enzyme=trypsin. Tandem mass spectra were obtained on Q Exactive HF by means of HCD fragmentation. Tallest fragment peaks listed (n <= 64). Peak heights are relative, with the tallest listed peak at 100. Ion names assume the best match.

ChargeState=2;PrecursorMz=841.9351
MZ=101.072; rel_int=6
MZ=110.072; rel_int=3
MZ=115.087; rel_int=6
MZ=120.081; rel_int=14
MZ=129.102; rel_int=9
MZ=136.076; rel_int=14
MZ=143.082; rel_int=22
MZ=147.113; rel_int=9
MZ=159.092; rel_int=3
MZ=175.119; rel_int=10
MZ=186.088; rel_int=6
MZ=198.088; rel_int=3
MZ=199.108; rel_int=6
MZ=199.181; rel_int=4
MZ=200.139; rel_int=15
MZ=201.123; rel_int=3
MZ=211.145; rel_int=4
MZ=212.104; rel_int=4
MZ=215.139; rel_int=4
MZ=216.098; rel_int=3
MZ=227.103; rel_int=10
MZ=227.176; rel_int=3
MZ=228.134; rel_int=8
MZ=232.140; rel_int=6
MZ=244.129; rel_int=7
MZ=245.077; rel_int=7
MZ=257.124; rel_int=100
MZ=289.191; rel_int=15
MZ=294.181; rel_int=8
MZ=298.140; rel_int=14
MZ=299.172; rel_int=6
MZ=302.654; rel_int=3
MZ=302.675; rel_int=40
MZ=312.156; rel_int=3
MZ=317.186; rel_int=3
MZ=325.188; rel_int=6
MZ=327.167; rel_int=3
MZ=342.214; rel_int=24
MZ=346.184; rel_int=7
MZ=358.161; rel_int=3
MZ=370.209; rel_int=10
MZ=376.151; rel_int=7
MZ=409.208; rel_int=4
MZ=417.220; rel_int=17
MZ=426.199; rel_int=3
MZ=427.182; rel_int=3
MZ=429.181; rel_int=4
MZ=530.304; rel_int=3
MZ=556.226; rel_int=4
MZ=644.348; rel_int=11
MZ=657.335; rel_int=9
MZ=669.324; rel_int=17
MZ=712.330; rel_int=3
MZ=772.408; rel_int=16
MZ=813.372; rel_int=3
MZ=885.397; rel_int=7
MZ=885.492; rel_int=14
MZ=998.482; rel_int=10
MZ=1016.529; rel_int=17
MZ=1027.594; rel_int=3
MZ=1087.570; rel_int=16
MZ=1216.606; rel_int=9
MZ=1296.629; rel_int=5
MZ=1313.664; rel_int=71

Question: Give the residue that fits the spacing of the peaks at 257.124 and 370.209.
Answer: Here the gap is 113.085, a match for leucine or isoleucine (L/I) with its residue mass of 113.084.

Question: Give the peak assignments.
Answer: 175.12 (y1 +R), 232.14 (y2 +G), 346.18 (y3 +N), 417.22 (y4 +A), 530.30 (y5 +I), 644.35 (y6 +N), 772.41 (y7 +Q), 885.49 (y8 +I), 1016.53 (y9 +M), 1087.57 (y10 +A), 1216.61 (y11 +E), 1313.66 (y12 +P), 657.34 (y12(2+)), 143.08 (b2 +AA), 257.12 (b3 +N), 370.21 (b4 +L), 1296.63 (y12-NH3), 115.09 (a2), 342.21 (a4), 186.09 (internal AN), 199.11 (internal PE-CO), 200.14 (internal NL-CO), 211.15 (internal LP), 227.10 (internal PE), 228.13 (internal NL), 298.14 (internal PEA), 299.17 (internal ANL), 325.19 (internal NLP), 429.18 (internal PEAM), 101.07 (imm. Q)

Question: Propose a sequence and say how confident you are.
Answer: AANLPEAMIQNIANGR, probability 0.99

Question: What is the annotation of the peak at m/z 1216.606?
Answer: The annotation at m/z 1216.606 is y11, which stands for the last 11 residues (EAMIQNIANGR), charge 1+.

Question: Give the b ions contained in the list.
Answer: b2, b3 and b4.

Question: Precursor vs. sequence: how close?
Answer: The calculated m/z equals 841.9358; accordingly, the error equals -0.8 ppm.

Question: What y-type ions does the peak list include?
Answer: y1, y2, y3, y4, y5, y6, y7, y8, y9, y10, y11 and y12.